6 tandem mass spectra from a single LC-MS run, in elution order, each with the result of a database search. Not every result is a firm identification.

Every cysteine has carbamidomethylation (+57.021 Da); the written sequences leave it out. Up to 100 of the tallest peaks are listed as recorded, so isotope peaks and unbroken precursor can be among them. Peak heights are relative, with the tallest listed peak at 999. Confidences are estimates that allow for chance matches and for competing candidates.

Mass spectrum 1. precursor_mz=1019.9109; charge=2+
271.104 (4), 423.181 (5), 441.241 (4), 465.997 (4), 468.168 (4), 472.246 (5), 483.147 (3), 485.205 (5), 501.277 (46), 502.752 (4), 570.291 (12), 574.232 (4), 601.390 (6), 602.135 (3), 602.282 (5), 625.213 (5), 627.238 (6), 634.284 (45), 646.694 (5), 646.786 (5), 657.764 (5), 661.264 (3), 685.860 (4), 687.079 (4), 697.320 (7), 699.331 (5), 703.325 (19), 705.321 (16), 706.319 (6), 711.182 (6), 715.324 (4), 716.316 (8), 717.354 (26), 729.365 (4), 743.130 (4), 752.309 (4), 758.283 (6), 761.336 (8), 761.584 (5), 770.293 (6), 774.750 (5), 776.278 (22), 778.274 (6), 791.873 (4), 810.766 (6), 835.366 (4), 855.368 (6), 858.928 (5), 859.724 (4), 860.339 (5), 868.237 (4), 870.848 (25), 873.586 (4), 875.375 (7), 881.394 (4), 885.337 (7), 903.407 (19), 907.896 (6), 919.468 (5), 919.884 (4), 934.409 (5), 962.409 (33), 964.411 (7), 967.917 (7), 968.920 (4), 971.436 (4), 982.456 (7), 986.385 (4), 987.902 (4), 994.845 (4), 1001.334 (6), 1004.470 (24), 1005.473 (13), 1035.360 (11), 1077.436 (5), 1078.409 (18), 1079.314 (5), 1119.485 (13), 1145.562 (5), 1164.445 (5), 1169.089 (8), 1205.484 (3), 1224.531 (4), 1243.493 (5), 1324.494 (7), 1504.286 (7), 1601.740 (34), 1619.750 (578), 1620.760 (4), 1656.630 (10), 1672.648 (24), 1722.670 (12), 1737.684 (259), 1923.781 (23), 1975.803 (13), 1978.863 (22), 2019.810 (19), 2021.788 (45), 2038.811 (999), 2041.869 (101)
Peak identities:
| m/z | ion |
|---|---|
| 634.284 | y5 |
| 705.321 | y6 |
| 706.319 | y6 13C |
| 715.324 | b7 |
| 770.293 | y13^2+ |
| 860.339 | y15-H2O^2+ |
| 962.409 | y8 |
| 987.902 | precursor-CH4SO^2+ |
| 1077.436 | y9 |
| 1324.494 | y11 |
| 1737.684 | y15 |
| 1923.781 | y17 |
| 2038.811 | precursor |
First choice: N[+0.9840]SVPTSQCSDPCAPNEM[+15.9949]K
Confidence: leaning, 65%
Other contenders: NSVPTSQCSDPCAPNEM[+15.9949]K as its M+1 isotope (doubtful, 15%); N[+0.9840]SVPTSQCSDPCAP[+15.9949]NEMK (doubtful, 5%)

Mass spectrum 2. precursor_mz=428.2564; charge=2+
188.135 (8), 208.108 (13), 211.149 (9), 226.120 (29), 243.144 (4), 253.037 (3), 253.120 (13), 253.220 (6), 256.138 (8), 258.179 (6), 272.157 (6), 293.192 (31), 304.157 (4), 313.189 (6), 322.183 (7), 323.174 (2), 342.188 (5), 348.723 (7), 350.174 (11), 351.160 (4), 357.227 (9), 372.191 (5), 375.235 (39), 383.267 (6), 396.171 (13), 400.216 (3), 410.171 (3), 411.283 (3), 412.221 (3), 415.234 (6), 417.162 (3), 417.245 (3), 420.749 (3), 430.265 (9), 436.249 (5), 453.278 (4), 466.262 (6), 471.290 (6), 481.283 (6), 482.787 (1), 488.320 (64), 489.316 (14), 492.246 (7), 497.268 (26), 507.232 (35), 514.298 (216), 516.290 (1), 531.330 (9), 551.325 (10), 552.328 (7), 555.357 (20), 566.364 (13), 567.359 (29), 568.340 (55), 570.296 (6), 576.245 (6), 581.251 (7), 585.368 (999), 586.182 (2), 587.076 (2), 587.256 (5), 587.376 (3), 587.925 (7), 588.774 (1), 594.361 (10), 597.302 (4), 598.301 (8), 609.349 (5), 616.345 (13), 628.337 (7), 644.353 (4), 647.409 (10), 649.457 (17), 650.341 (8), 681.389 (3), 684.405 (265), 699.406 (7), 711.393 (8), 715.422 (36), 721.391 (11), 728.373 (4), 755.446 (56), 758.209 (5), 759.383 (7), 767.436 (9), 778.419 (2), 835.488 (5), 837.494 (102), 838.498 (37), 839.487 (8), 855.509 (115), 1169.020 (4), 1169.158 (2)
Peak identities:
| m/z | ion |
|---|---|
| 243.144 | a2 |
| 293.192 | y5^2+ |
| 348.723 | y6-NH3^2+ |
| 351.160 | b3-NH3 |
| 357.227 | y3-H2O |
| 375.235 | y3 |
| 471.290 | y4-NH3 |
| 481.283 | b4 |
| 488.320 | y4 |
| 566.364 | a5 |
| 567.359 | y5-H2O |
| 568.340 | y5-NH3 |
| 585.368 | y5 |
| 594.361 | b5 |
| 681.389 | b6 |
| 855.509 | precursor |
First choice: [+27.9949]-NKPLISR
Confidence: fairly confident, 85%

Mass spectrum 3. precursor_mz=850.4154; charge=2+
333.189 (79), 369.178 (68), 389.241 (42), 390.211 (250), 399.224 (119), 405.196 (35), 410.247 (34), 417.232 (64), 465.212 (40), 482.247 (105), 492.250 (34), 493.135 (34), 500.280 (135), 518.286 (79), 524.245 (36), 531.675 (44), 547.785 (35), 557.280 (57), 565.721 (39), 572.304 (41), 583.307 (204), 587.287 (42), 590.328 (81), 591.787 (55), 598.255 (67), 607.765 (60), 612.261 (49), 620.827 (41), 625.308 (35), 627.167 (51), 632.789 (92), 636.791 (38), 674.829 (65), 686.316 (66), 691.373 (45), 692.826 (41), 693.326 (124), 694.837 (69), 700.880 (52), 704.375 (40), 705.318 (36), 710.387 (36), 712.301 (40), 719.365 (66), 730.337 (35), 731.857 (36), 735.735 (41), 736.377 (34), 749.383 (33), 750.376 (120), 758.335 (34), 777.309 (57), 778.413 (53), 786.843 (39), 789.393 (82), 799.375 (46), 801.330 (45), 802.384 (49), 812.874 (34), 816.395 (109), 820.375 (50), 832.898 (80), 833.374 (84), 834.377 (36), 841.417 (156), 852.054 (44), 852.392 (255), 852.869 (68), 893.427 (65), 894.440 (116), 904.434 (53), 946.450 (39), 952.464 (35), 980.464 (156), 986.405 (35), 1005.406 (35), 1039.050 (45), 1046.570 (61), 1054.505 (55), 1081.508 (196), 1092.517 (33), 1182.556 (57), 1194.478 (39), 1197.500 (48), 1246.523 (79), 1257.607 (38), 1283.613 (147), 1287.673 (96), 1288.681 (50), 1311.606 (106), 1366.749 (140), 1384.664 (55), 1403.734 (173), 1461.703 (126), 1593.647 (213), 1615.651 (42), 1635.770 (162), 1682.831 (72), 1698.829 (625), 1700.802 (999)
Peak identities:
| m/z | ion |
|---|---|
| 333.189 | y3 |
| 389.241 | a4 |
| 390.211 | y4 |
| 399.224 | b4-H2O |
| 405.196 | int(TTTT) |
| 417.232 | b4 |
| 500.280 | b5-H2O |
| 518.286 | b5 |
| 572.304 | y6-H2O |
| 590.328 | y6 |
| 591.787 | y12^2+ |
| 691.373 | y7 |
| 692.826 | y14^2+ |
| 749.383 | y15^2+ |
| 778.413 | y8 |
| 789.393 | b8-H2O |
| 841.417 | precursor-H2O^2+ |
| 893.427 | y9 |
| 904.434 | b9-H2O |
| 980.464 | y10 |
| 1081.508 | y11 |
| 1092.517 | b11-H2O |
| 1182.556 | y12 |
| 1283.613 | y13 |
| 1384.664 | y14 |
First choice: TTITTTTSS[+27.9949]STTVGSAR
Confidence: leaning, 80%

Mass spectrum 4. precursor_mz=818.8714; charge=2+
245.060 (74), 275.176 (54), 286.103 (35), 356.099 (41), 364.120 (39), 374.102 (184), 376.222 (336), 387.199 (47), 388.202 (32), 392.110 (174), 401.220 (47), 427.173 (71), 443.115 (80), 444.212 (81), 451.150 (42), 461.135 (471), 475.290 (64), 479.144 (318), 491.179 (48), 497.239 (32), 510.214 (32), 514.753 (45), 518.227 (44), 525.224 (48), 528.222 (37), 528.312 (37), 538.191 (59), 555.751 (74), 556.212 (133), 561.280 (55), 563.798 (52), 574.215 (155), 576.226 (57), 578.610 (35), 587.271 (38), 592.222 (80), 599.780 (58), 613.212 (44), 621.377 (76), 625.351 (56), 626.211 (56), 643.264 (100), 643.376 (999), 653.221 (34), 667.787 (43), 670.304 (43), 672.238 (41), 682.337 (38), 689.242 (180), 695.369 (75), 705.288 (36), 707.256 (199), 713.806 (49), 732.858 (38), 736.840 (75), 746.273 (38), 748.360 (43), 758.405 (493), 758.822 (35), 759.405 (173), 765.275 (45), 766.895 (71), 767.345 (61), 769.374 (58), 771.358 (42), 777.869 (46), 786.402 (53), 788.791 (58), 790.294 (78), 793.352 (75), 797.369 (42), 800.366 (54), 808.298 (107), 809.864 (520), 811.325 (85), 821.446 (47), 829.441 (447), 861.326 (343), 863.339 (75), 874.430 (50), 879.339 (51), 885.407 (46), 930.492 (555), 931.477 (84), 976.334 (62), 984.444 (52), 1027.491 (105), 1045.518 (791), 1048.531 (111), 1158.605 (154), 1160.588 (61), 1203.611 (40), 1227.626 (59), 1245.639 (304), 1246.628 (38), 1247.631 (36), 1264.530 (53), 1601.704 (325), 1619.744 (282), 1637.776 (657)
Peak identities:
| m/z | ion |
|---|---|
| 245.060 | b2-H2O |
| 275.176 | y3 |
| 364.120 | a3 |
| 374.102 | b3-H2O |
| 376.222 | y4 |
| 392.110 | b3 |
| 451.150 | a4 |
| 461.135 | b4-H2O |
| 475.290 | y5 |
| 479.144 | b4 |
| 514.753 | y11-NH3^2+ |
| 528.312 | y6-H2O |
| 574.215 | b5-H2O |
| 592.222 | b5 |
| 643.376 | y7 |
| 689.242 | b6-H2O |
| 707.256 | b6 |
| 758.405 | y8 |
| 759.405 | y8 13C |
| 790.294 | b7-H2O |
| 808.298 | b7 |
| 809.864 | precursor-H2O^2+ |
| 829.441 | y9 |
| 861.326 | b8-H2O |
| 879.339 | b8 |
| 930.492 | y10 |
| 1027.491 | y11-H2O |
| 1045.518 | y11 |
| 1158.605 | y12 |
| 1227.626 | y13-H2O |
| 1245.639 | y13 |
First choice: [+27.9949]-M[+15.9949]SESLDTADPAVTGAK
Confidence: leaning, 80%
Other contenders: M[+15.9949]S[+27.9949]ESLDTADPAVTGAK (doubtful, 10%)
Positional isomers that this scan does not fully resolve.

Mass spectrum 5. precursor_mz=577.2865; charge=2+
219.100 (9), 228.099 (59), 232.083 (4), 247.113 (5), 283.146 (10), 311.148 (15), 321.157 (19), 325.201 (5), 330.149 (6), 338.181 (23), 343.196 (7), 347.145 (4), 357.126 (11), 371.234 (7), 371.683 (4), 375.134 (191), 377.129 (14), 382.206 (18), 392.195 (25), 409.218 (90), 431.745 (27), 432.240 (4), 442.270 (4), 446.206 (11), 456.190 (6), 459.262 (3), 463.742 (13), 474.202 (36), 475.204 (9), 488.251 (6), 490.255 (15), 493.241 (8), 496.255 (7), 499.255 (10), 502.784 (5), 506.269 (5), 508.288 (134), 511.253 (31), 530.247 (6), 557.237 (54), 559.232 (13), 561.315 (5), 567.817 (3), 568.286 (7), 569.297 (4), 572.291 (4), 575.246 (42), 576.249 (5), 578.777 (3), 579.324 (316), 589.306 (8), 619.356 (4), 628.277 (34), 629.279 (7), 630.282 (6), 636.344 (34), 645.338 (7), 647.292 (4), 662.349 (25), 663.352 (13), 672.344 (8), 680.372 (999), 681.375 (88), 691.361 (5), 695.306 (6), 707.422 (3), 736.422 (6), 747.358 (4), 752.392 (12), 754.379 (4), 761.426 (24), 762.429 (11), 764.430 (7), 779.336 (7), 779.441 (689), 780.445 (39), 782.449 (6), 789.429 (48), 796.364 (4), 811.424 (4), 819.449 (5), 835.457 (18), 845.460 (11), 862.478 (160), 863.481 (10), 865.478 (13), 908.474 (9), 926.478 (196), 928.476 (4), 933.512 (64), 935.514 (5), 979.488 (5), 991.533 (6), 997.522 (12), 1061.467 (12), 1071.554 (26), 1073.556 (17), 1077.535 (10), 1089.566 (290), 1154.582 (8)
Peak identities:
| m/z | ion |
|---|---|
| 228.099 | b3 |
| 247.113 | int(M[+15.9949]V) |
| 321.157 | y2-NH3 |
| 338.181 | y2 |
| 343.196 | int(TAVA) |
| 357.126 | b4-H2O |
| 375.134 | b4 |
| 392.195 | y3-NH3 |
| 409.218 | y3 |
| 431.745 | y8-CH4SO^2+ |
| 446.206 | a5 |
| 456.190 | b5-H2O |
| 463.742 | y8^2+ |
| 474.202 | b5 |
| 475.204 | b5 13C |
| 490.255 | y9-H2O^2+ |
| 499.255 | y9^2+ |
| 508.288 | y4 |
| 511.253 | b6-CH4SO |
| 557.237 | b6-H2O |
| 568.286 | precursor-H2O^2+ |
| 575.246 | b6 |
| 576.249 | b6 13C |
| 579.324 | y5 |
| 628.277 | b7-H2O |
| 629.279 | b7-H2O 13C |
| 630.282 | b7-H2O 13C2 |
| 680.372 | y6 |
| 681.375 | y6 13C |
| 752.392 | b9-CH4SO |
| 761.426 | y7-H2O |
| 762.429 | y7-H2O 13C |
| 779.441 | y7 |
| 780.445 | y7 13C |
| 862.478 | y8-CH4SO |
| 863.481 | y8-CH4SO 13C |
| 908.474 | y8-H2O |
| 926.478 | y8 |
| 933.512 | y9-CH4SO |
| 997.522 | y9 |
First choice: [+27.9949]-GAAM[+15.9949]VTAVAYR
Confidence: fairly confident, 85%

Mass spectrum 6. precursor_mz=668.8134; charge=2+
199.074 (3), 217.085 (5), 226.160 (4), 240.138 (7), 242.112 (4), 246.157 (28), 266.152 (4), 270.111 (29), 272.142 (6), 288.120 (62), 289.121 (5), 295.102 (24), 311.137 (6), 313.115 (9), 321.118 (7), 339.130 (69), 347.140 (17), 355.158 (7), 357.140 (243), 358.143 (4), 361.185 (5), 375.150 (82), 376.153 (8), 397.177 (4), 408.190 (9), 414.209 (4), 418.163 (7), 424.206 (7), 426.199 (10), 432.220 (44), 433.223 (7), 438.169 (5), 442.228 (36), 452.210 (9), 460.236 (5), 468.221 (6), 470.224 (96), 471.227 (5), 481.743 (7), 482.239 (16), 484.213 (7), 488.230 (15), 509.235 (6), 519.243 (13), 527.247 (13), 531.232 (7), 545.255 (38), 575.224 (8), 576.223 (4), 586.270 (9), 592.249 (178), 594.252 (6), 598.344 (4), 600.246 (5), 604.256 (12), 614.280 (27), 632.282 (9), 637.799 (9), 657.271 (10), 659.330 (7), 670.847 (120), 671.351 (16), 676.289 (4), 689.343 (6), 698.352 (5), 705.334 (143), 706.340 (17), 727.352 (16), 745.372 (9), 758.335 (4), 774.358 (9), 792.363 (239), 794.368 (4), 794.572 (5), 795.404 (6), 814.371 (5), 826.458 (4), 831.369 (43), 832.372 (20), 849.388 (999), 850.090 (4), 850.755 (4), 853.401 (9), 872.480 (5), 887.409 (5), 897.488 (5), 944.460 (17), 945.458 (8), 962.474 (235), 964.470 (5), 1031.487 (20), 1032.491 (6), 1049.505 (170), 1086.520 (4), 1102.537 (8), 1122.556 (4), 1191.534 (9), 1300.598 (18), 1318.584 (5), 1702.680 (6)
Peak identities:
| m/z | ion |
|---|---|
| 199.074 | b2-H2O |
| 217.085 | b2 |
| 246.157 | y2 |
| 270.111 | b3-H2O |
| 288.120 | b3 |
| 289.121 | b3 13C |
| 357.140 | b4-H2O |
| 358.143 | b4-H2O 13C |
| 361.185 | y3 |
| 375.150 | b4 |
| 376.153 | b4 13C |
| 414.209 | y4-H2O |
| 432.220 | y4 |
| 433.223 | y4 13C |
| 470.224 | b5-H2O |
| 471.227 | b5-H2O 13C |
| 481.743 | y9^2+ |
| 488.230 | b5 |
| 527.247 | b6-H2O |
| 545.255 | b6 |
| 575.224 | y5-NH3 |
| 576.223 | y5-NH3 13C |
| 592.249 | y5 |
| 614.280 | b7-H2O |
| 632.282 | b7 |
| 705.334 | y6 |
| 706.340 | y6 13C |
| 727.352 | b8-H2O |
| 745.372 | b8 |
| 774.358 | y7-H2O |
| 792.363 | y7 |
| 831.369 | y8-H2O |
| 832.372 | y8-H2O 13C |
| 849.388 | y8 |
| 944.460 | y9-H2O |
| 945.458 | y9-H2O 13C |
| 962.474 | y9 |
| 1031.487 | y10-H2O |
| 1032.491 | y10-H2O 13C |
| 1049.505 | y10 |
| 1102.537 | y11-H2O |
First choice: [+27.9949]-TSASIGSLCADAR
Confidence: leaning, 80%

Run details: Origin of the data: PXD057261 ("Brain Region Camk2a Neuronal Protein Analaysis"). Source species: Mus musculus. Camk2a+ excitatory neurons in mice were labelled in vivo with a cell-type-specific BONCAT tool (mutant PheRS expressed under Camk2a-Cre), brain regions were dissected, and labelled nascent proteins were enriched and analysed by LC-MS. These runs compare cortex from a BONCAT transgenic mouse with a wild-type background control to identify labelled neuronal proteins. Sample details: extract: BONCAT-labelled protein enrichment (DBCO beads). Digestion protease: trypsin. The instrument was timsTOF Pro.